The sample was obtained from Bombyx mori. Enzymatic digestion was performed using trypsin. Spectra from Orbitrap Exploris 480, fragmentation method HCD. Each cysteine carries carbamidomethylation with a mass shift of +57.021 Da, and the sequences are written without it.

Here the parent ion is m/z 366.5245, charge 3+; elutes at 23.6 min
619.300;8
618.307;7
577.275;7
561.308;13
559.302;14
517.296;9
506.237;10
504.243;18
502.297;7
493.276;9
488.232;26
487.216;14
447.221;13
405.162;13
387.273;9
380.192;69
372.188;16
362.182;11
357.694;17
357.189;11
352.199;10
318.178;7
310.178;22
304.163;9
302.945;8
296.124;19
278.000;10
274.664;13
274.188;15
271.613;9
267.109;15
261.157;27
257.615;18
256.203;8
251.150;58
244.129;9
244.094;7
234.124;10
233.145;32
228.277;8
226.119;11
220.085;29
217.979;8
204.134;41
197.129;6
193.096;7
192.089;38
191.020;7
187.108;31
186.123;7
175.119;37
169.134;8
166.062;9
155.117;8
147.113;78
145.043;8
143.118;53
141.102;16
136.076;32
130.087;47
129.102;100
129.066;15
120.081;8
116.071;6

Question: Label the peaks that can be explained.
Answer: y(1) 147.11, y(2) 261.16, y(4) 504.24, b(2) 251.15, b(3) 380.19, b(4) 493.28, y(1)-H2O 129.10, y(1)-NH3 130.09, y(2)-NH3 244.13, y(3)-H2O 372.19, y(4)-NH3 487.22, b(3)-H2O 362.18, a(3) 352.20

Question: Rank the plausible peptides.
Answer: LHELTNENK
Match probability: 0.99

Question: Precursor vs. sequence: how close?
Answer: A theoretical m/z of 366.5244 puts the error at +0.3 ppm.

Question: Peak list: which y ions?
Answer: y1, y2 and y4.

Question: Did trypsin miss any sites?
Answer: Count: 0.